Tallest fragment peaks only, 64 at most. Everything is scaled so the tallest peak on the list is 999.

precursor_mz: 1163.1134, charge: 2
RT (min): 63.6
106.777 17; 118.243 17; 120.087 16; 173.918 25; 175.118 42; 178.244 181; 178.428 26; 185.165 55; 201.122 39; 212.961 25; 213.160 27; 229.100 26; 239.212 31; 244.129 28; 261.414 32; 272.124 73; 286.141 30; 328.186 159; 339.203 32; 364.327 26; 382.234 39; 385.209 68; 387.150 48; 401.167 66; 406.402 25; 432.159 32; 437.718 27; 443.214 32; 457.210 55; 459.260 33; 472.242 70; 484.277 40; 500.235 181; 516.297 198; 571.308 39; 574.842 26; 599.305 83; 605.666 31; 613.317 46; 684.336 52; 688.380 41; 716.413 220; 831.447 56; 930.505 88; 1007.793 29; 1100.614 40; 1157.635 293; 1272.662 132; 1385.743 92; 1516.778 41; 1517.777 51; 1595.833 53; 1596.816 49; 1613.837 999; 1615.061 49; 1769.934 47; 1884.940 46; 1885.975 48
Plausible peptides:
1. IVDIDGVPMLDGGIVDSIPLMR	high
Elemental formula: C102H173N25O32S2
Calculated mass: 2324.2120 Da
Precursor error: +0.1 ppm
Matched intensity: 70%
Residues the ladder does not order: I1-V2, G13-I14, S17-I18, P19-M21
Annotation:
106.777 17 "unknown"; 118.243 17 "unknown"; 120.087 16 "unknown"; 173.918 25 "unknown"; 175.118 42 "y1+"; 178.244 181 "unknown"; 178.428 26 "unknown"; 185.165 55 "a2+"; 201.122 39 "int. SI"; 212.961 25 "unknown"; 213.160 27 "b2+"; 229.100 26 "int. PM"; 239.212 31 "unknown"; 244.129 28 "unknown"; 261.414 32 "unknown"; 272.124 73 "int. DGV"; 286.141 30 "int. IDG"; 328.186 159 "b3+"; 339.203 32 "unknown"; 364.327 26 "unknown"; 382.234 39 "unknown"; 385.209 68 "int. IDGV"; 387.150 48 "unknown"; 401.167 66 "int. DIDG"; 406.402 25 "unknown"; 432.159 32 "unknown"; 437.718 27 "unknown"; 443.214 32 "int. VDID"; 457.210 55 "int. PMLD"; 459.260 33 "unknown"; 472.242 70 "unknown"; 484.277 40 "unknown"; 500.235 181 "unknown"; 516.297 198 "y4+"; 571.308 39 "unknown"; 574.842 26 "unknown"; 599.305 83 "unknown"; 605.666 31 "unknown"; 613.317 46 "b6+"; 684.336 52 "unknown"; 688.380 41 "unknown"; 716.413 220 "y6+"; 831.447 56 "y7+"; 930.505 88 "y8+"; 1007.793 29 "unknown"; 1100.614 40 "y10+"; 1157.635 293 "y11+"; 1272.662 132 "y12+"; 1385.743 92 "y13+"; 1516.778 41 "y14+"; 1517.777 51 "y14+ isotope"; 1595.833 53 "y15-H2O+"; 1596.816 49 "y15-NH3+"; 1613.837 999 "y15+"; 1615.061 49 "unknown"; 1769.934 47 "y17+"; 1884.940 46 "y18+"; 1885.975 48 "unknown"

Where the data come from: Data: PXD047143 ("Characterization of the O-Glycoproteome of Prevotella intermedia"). Source organism: Prevotella intermedia ATCC 25611 = DSM 20706. Sample conditions: strain: ATCC 25611. The peptides come from proteins digested with trypsin. Recorded on Orbitrap Fusion Lumos.